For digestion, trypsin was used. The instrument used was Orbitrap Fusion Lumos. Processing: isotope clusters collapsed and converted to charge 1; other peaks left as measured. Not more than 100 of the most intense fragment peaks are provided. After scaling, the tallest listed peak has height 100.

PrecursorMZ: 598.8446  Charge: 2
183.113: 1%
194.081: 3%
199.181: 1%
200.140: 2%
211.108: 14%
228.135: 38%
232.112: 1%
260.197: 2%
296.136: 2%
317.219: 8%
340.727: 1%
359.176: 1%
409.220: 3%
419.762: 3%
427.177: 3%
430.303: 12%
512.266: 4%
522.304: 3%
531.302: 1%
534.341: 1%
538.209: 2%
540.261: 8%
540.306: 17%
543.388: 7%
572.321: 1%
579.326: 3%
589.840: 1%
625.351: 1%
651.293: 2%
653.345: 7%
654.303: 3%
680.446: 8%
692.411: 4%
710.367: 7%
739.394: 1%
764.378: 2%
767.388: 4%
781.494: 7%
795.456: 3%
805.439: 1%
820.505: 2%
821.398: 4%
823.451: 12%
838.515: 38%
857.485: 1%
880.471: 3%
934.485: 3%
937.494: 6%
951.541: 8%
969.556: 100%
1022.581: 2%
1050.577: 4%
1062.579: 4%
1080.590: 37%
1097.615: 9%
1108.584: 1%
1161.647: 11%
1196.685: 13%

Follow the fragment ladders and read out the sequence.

For the precursor at m/z 598.8446 in charge state 2+, the neutral mass is 1195.675 Da.

Starting from water plus a proton (19.018), the y series reads from the C-terminus:
y2 260.197: +241.179 = a mass that would fit K + L/I
y3 317.219: +57.022 = G
y4 430.303: +113.084 = L/I
y5 543.388: +113.085 = L/I
y6 680.446: +137.058 = H
y7 781.494: +101.048 = T
y8 838.515: +57.021 = G
y9 969.556: +131.041 = M
y10 1097.615: +128.059 = Q
Subtract the last y ion from the whole peptide (MH+): 99.07 = V

b series from the N-terminal end, starting value H+ (1.007):
b2 228.135: +227.128 = a mass that would fit A + R, or L/I + N, or Q + V
b3 359.176: +131.041 = M
b(n) 654.303: +295.127 = an unresolved gap
b(n) 767.388: +113.085 = L/I
b(n) 880.471: +113.083 = L/I
b(n) 937.494: +57.023 = G
b(n) 1050.577: +113.083 = L/I
From: last b ion; to: whole peptide (MH+ - H2O); difference: 128.09 = K

The peptide VQMGTHILGIK is the match, with a theoretical mass of 1195.675 Da. The masses do not tell L from I, so that choice is not read from the ladders.

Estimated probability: 0.99
What each peak is:
m/z 260.197: y2+
m/z 317.219: y3+
m/z 430.303: y4+
m/z 543.388: y5+
m/z 680.446: y6+
m/z 340.727: y6++
m/z 781.494: y7+
m/z 838.515: y8+
m/z 419.762: y8++
m/z 969.556: y9+
m/z 1097.615: y10+
m/z 228.135: b2+
m/z 359.176: b3+
m/z 654.303: b6+
m/z 767.388: b7+
m/z 880.471: b8+
m/z 937.494: b9+
m/z 1050.577: b10+
m/z 820.505: y8-H2O+
m/z 951.541: y9-H2O+
m/z 1080.590: y10-NH3+
m/z 540.306: y10-H2O++
m/z 211.108: b2-NH3+
m/z 200.140: a2+
m/z 739.394: a7+
m/z 1022.581: a10+
m/z 589.840: p-H2O++
m/z 1196.685: p+
m/z 296.136: GTH internal
m/z 409.220: GTHI internal
m/z 427.177: MGTH internal